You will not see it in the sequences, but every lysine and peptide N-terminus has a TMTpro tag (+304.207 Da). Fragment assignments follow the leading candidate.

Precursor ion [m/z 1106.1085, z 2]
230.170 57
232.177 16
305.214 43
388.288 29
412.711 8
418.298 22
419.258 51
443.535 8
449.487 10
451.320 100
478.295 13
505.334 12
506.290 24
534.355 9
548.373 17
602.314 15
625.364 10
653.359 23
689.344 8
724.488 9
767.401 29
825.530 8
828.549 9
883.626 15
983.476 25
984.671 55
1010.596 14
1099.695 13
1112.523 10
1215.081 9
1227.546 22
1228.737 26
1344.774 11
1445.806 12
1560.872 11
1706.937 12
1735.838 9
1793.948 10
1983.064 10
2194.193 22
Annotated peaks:
  451.320 y_1
  883.626 y_2
  984.671 y_3
  1099.695 y_4
  1228.737 y_5
  419.258 b_1
  506.290 b_2
  653.359 b_3
  767.401 b_4
  983.476 b_6
  1112.523 b_7
  1227.546 b_8
  478.295 a_2
  625.364 a_3
  534.355 int TK
  305.214 intact tag
Best hit: NSFNTDEDTKK
Certainty: confident, 99%
Cleavages seen: 9 of 10 | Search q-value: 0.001 | Protein match: UTP--glucose-1-phosphate uridylyltransferase (Ugp2, Q91ZJ5) | Peptide ends: one end was not made by the enzyme | Stretches of unproven order: T5-D6

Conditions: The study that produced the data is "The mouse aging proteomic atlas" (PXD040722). Organism(s): Mus musculus. The digesting enzyme was trypsin. Spectra were acquired on Orbitrap Fusion Lumos.